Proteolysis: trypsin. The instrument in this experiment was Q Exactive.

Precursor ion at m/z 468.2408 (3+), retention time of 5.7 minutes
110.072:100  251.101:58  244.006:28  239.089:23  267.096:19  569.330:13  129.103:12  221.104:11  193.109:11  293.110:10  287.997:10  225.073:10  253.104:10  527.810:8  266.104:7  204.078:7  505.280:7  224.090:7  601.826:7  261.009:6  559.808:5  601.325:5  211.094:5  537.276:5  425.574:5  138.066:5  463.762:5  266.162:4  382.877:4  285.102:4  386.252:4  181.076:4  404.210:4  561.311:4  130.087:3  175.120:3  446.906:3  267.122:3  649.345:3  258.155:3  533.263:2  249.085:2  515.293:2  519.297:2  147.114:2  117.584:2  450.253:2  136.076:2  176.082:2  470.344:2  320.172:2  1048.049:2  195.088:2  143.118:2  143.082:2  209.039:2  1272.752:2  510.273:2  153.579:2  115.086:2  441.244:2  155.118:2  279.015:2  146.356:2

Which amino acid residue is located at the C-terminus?
Lysine (K).

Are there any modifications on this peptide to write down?
Yes, record oxidation on M2 and oxidation on M9.

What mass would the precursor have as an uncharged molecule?
It is 1401.701 Da, since (m/z − 1.00728) × 3 gives that value.

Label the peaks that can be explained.
  147.114 y1 +K
  450.253 y3 +M[+15.9949]R
  510.273 y8 2+
  559.808 y9 2+ +V
  285.102 b2 +HM[+15.9949]
  221.104 b4 2+ +VG
  129.103 y1-H2O
  130.087 y1-NH3
  386.252 y3-CH4SO
  515.293 y4-CH4SO
  527.810 y9-CH4SO 2+
  267.096 b2-H2O
  320.172 b3-CH4SO
  446.906 precursor-CH4SO 3+
  110.072 immonium H

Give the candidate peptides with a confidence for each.
#1 HM[+15.9949]VGNRIEM[+15.9949]RK	0.99

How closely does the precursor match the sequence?
Compared with the calculated m/z (468.2396), the error amounts to +2.6 ppm.

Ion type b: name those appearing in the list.
b2 and b4.

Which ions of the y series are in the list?
y1, y3, y8 and y9.

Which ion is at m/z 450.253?
The peak at m/z 450.253 belongs to y3, i.e. the last 3 residues (MRK), charge 1+.